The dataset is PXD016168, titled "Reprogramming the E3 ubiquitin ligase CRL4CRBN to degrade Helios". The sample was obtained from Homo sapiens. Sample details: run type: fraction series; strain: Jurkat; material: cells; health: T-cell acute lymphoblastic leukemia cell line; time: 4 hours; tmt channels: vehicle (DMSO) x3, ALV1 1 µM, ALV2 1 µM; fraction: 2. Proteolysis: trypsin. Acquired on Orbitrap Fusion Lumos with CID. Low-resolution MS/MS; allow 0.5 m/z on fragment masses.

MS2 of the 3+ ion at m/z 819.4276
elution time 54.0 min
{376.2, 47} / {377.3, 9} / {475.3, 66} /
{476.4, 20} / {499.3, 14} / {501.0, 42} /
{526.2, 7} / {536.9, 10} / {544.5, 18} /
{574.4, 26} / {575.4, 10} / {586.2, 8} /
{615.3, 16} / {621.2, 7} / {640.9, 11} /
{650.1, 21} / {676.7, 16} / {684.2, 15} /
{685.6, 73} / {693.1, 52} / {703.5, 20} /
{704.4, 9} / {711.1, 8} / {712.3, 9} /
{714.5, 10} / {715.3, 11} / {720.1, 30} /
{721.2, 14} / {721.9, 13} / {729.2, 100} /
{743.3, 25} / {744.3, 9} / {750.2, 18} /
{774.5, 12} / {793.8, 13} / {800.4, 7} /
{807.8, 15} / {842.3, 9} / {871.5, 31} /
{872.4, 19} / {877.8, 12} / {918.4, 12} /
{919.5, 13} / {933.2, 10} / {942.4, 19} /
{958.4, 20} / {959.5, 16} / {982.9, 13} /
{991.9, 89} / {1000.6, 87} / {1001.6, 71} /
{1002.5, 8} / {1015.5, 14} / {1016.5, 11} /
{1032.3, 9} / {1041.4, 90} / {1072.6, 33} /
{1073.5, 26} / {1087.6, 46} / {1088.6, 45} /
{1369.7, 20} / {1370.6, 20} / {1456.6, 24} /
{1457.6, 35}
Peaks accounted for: 376.2 = y1+ +K[TMT6plex] | 475.3 = y2+ +V | 574.4 = y3+ +V | 703.5 = y4+ +E | 774.5 = y5+ +A | 1000.6 = y7+ +PE | 501.0 = y7++ | 1087.6 = y8+ +S | 544.5 = y8++ | 693.1 = y11++ +PEA | 750.2 = y13++ +GG | 793.8 = y14++ +S | 615.3 = b5+ | 743.3 = b7+ +GA | 800.4 = b8+ +G | 871.5 = b9+ +A | 958.4 = b10+ +S | 1015.5 = b11+ +G | 1072.6 = b12+ +G | 536.9 = b12++ | 650.1 = b14++ +PE | 1369.7 = b15+ +A | 685.6 = b15++ | 1456.6 = b16+ +S | 729.2 = b16++ | 991.9 = b21++ | 1041.4 = b22++ +V | 526.2 = b4-H2O+ | 499.3 = b11-H2O++ | 640.9 = b14-H2O++ | 720.1 = b16-H2O++ | 377.3 = y1+ M+1 | 476.4 = y2+ M+1 | 575.4 = y3+ M+1 | 704.4 = y4+ M+1 | 744.3 = b7+ M+1 | 872.4 = b9+ M+1 | 1016.5 = b11+ M+1 | 1073.5 = b12+ M+1 | 1370.6 = b15+ M+1
Candidates:
- [TMT6plex]-GEAGAGAGASGGPEASPEAEVVK[TMT6plex]: 99%
Mods: a TMT 6/10/11-plex tag on the N-terminus and a TMT 6/10/11-plex tag on K23 | Formula: C98[13C]8H172N26[15N]2O38 | Error: +0.5 ppm | Bonds covered: 15 of 22 | Protein: Protein HGH1 homolog (HGH1, Q9BTY7) | Organism: Homo sapiens | Measured neutral mass: 2455.261 Da | Stretches of unproven order: G1-A5, G6-A7, P13-E14, P17-E18